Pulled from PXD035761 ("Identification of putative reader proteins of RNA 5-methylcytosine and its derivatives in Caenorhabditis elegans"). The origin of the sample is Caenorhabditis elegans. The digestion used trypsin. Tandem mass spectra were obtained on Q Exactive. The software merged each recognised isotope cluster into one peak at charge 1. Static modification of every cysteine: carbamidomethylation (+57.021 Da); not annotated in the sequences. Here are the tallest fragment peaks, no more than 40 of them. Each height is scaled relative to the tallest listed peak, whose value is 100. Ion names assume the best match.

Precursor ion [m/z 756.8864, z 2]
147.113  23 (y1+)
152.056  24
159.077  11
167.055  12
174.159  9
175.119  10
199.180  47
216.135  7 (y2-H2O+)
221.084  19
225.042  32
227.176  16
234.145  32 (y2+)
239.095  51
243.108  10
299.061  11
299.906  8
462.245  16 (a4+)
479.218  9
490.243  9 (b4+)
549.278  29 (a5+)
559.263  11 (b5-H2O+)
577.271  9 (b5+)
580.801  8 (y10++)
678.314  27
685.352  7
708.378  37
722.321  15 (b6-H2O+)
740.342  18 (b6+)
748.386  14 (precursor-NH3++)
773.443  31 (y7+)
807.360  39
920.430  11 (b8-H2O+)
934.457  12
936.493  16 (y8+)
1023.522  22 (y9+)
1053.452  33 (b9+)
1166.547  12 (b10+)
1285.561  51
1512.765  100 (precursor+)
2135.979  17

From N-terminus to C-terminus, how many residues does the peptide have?
Peptide length = 13 residues.

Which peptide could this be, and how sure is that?
[-17.0265]-QLQHSYPTDLLSK
Posterior probability: 99%

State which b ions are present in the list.
b4, b5, b6, b9 and b10.

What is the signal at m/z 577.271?
m/z 577.271 = b5+; the first 5 residues (QLQHS), charge 1+.

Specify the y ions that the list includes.
y1, y2, y7, y8, y9 and y10.